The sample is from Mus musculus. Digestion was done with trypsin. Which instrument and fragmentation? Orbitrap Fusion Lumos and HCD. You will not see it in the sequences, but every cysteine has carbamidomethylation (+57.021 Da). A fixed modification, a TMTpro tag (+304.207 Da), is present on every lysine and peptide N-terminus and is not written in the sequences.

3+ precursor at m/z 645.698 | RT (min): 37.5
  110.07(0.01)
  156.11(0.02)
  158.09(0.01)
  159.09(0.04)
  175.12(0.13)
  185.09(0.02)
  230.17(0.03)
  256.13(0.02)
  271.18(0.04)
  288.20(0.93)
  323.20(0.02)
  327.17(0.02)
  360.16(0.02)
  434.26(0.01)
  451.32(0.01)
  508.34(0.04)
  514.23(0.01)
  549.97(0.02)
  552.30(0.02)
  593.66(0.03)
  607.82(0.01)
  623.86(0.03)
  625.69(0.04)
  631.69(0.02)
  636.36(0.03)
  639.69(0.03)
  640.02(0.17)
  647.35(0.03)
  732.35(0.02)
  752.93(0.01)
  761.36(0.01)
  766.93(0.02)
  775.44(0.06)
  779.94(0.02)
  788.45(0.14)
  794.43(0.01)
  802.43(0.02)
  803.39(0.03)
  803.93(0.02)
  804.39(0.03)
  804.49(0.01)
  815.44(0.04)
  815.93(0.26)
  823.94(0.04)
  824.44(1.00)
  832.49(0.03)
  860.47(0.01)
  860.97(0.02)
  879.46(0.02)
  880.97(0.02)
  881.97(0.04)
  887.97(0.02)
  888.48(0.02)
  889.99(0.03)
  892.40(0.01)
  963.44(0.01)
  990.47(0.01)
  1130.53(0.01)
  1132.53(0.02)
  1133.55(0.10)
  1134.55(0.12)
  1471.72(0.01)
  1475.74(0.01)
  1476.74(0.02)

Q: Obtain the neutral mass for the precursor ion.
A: Result 1934.072 Da; calc: (m/z − 1.00728) × 3.

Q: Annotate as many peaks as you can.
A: 175.12 = y1 | 288.20 = y2 | 647.35 = y5 | 552.30 = y9^2+ | 434.26 = b1 | 832.49 = b4 | 766.93 = b10^2+ | 824.44 = b11^2+ | 158.09 = y1-NH3 | 271.18 = y2-NH3 | 607.82 = y10-H2O^2+ | 636.36 = b8-NH3^2+ | 815.44 = b11-H2O^2+ | 815.93 = b11-NH3^2+ | 804.49 = a4 | 639.69 = parent-H2O^3+ | 640.02 = parent-NH3^3+ | 360.16 = internal-PFD

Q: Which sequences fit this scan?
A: ERLEAQTRPFDIR
Conf.: 99%

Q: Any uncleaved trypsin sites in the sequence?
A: The missed-cleavage count is 1, with no cut after R2.

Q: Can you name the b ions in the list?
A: b1, b4, b10 and b11.